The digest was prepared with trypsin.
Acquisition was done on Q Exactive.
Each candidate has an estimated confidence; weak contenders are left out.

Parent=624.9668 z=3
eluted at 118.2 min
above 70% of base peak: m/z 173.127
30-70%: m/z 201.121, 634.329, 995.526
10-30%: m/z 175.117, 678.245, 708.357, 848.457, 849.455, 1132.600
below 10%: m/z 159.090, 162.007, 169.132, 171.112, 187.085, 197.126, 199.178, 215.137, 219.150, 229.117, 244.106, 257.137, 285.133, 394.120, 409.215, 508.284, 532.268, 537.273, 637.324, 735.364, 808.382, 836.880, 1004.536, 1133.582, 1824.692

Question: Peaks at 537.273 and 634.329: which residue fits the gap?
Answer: For a gap of 97.056, the match is proline (P), with residue mass 97.053.

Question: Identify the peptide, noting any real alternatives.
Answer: SLDDYFHFITPQFSR - very strong, 99%

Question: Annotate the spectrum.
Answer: 173.127 [a2+] | 634.329 [y5+] | 201.121 [b2+] | 995.526 [y8+] | 175.117 [y1+] | 849.455 [y7+ isotope] | 848.457 [y7+] | 1132.600 [y9+] | 735.364 [y6+] | 285.133 [int(FH)] | 409.215 [y3+] | 197.126 [int(IT-H2O)] | 229.117 [int(LD)] | 394.120 [int(DDY)] | 836.880 [y13++] | 257.137 [int(FH-CO)] | 537.273 [y4+] | 215.137 [int(IT)]

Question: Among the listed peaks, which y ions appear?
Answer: y1, y3, y4, y5, y6, y7, y8, y9 and y13.

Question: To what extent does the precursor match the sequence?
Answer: The calculated m/z is 624.9687, so the error is -3.0 ppm.

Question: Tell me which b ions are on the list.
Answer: b2.